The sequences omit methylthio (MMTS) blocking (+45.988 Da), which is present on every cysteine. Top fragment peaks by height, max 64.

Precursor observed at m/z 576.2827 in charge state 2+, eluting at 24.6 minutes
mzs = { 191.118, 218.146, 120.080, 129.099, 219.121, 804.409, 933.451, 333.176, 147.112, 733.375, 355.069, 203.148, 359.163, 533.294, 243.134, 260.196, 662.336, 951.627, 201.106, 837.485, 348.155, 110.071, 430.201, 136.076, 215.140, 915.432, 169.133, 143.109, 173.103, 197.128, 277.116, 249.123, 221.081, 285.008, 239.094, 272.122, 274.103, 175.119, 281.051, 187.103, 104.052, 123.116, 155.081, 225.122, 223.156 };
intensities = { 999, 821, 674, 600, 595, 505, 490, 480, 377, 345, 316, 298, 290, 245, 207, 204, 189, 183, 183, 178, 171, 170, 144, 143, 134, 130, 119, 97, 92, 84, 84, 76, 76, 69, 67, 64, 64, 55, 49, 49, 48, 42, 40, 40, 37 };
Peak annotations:
mz,ion
120.080,F immonium
147.112,y1
191.118,a2
249.123,int(FE-CO)
260.196,y2
272.122,int(EAA)
274.103,int(SAD)
277.116,int(FE)
348.155,b3
533.294,y5
662.336,y6
733.375,y7
804.409,y8
915.432,y9-H2O
933.451,y9
Candidates, best first:
1. AFEAAESADIK (99%)
Mods: none; Formula: C50H78N12O19; Mass error: +0.2 ppm; Matched intensity: 45%; Bonds covered: 7 of 10; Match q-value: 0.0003; From protein: Myotrophin (EOD39_4661, A0A444UHF5); Measured neutral mass: 1150.551 Da

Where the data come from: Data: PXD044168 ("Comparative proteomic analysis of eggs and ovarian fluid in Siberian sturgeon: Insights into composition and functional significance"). This sample is of Acipenser baerii origin. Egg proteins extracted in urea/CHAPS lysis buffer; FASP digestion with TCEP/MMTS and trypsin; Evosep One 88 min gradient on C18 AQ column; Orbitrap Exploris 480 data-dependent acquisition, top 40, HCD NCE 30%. Cleaved with trypsin. Source instrument: Orbitrap Exploris 480.